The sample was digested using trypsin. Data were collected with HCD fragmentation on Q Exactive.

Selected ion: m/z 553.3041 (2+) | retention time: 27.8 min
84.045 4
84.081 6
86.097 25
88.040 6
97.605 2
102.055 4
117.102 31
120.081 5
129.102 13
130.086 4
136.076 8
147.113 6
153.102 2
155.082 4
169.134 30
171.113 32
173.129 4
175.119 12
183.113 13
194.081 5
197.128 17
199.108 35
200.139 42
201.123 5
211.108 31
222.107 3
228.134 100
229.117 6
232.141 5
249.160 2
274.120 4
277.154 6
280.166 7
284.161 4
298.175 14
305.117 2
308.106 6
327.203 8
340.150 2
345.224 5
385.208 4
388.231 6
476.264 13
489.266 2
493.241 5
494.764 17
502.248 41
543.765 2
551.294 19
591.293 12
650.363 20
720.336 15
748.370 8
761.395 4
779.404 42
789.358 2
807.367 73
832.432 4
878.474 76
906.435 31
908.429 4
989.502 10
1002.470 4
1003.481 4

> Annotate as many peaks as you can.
[(84.045, "imm. E-H2O"), (102.055, "imm. E"), (136.076, "imm. Y"), (175.119, "y1+"), (200.139, "a2+"), (201.123, "int. VE-CO"), (211.108, "b2-NH3+"), (228.134, "b2+"), (229.117, "int. VE"), (327.203, "b3+"), (388.231, "y3+"), (494.764, "y8-H2O++"), (551.294, "y4+"), (650.363, "y5+"), (761.395, "y6-H2O+"), (779.404, "y6+"), (878.474, "y7+"), (989.502, "y8-NH3+")]

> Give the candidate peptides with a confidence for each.
#1 VQVEVYNVR, 0.99